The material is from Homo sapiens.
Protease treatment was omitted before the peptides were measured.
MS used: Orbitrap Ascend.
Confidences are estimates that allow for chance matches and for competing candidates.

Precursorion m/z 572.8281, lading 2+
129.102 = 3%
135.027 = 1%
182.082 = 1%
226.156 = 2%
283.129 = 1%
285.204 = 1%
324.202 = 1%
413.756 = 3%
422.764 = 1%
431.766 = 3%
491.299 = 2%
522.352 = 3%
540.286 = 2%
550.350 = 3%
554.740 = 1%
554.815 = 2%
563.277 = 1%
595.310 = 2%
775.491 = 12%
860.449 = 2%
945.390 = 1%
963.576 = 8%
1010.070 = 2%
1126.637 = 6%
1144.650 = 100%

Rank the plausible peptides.
RKPPAPKSTY, 0.99

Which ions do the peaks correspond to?
1144.650: parent, 775.491: b7, 963.576: b9, 550.350: b5, 431.766: b8^2+, 522.352: a5, 595.310: y5, 860.449: y8, 491.299: int PPAPK, 285.204: b2, 283.129: y2, 182.082: y1, 324.202: b6^2+, 422.764: b8-18^2+

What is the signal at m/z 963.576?
Ion b9 is the peak at m/z 963.576: the first 9 residues (RKPPAPKST), charge 1+.

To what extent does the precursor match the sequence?
Against the calculated m/z of 572.8273, the error is +1.4 ppm.

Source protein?
Cytotoxic granule associated RNA binding protein TIA1 (TIA1, P31483), residues 184 to 193.

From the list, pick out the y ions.
y1, y2, y5 and y8.